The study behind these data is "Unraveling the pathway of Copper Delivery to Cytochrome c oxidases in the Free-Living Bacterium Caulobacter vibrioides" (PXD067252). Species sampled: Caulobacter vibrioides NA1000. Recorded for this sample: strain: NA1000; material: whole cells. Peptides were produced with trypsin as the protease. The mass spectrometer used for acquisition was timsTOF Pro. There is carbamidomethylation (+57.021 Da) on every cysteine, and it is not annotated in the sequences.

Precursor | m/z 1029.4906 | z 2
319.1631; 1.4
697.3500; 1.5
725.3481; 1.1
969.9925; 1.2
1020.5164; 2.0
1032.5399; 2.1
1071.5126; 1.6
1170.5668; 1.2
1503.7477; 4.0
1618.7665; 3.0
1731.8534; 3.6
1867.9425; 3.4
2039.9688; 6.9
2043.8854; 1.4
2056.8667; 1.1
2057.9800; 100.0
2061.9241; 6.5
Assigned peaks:
a6 697.3500
b6 725.3481
y10 1071.5126
y11 1170.5668
y14 1503.7477
y15 1618.7665
y16 1731.8534
precursor 2057.9800
Peptide: YYLN(+0.98)GLYVHTVNEGGETK
Confidence: good
Other possibilities: n/a
PTMs: deamidation on N4 | Chemical formula: C93H136N22O31 | Error: -3.7 ppm | Protein match: Beta sliding clamp (dnaN, B8GXP6) | Position in protein: 154-171 | Species: Caulobacter vibrioides | Measured neutral mass: 2056.967 Da | Residues the ladder does not order: G5-L6, H9-K18